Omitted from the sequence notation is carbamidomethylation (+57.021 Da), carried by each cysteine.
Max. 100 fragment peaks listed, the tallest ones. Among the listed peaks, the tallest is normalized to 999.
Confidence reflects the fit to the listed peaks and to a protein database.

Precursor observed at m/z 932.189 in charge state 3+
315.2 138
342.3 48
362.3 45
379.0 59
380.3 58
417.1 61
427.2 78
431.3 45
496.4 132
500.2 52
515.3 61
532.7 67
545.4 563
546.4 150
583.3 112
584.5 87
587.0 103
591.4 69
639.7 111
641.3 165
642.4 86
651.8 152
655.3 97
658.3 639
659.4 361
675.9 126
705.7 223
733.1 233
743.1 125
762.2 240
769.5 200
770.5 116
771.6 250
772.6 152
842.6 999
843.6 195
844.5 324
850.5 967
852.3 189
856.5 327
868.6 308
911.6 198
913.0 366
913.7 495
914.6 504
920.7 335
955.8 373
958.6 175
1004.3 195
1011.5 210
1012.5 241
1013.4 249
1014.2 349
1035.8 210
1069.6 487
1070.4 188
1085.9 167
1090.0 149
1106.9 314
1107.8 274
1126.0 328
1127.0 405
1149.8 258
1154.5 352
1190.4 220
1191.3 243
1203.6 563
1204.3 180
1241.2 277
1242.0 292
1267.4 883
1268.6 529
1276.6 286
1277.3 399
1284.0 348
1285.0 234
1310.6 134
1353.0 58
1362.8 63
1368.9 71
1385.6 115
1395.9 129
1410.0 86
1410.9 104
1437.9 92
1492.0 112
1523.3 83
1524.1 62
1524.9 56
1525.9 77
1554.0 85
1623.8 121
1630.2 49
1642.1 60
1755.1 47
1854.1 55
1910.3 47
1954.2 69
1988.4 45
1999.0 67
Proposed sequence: VEPAVSSVVNSIQVLTSK[Carbamyl]AAILETAPK
Estimated probability: 85%
Alternative assignments: something unlisted, 15%
Modifications: carbamylation on K18
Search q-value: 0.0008
From protein: Ribosome-binding protein 1 (RRBP1, Q9P2E9)
Protein's organism: Homo sapiens
Measured neutral mass: 2793.545 Da
Annotation:
* 315.2 = y3
* 496.4 = b5
* 545.4 = y5
* 546.4 = y5 iso1
* 583.3 = b6
* 641.3 = y6-NH3
* 642.4 = y6-NH3 iso1
* 658.3 = y6
* 659.4 = y6 iso1
* 705.7 = b14^2
* 743.1 = y14^2
* 762.2 = b15^2
* 769.5 = b8
* 770.5 = b8 iso1
* 771.6 = y7
* 772.6 = y7 iso1
* 842.6 = y8
* 843.6 = y8 iso1
* 850.5 = b9-H2O or y25-H2O^3
* 868.6 = b9
* 913.7 = y9
* 1012.5 = b20^2
* 1069.6 = b11
* 1070.4 = b11 iso1
* 1106.9 = y21^2
* 1126.0 = b22^2
* 1190.4 = b23^2
* 1267.4 = b25-H2O^2
* 1276.6 = b25^2
* 1284.0 = y25^2
* 1310.6 = b13
* 1368.9 = y13-NH3
* 1410.0 = b14

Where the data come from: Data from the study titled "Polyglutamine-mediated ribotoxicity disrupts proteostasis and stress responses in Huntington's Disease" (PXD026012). Species in the dataset: Homo sapiens and Mus musculus. For digestion, trypsin was used. Fragment tolerance: 0.5 m/z.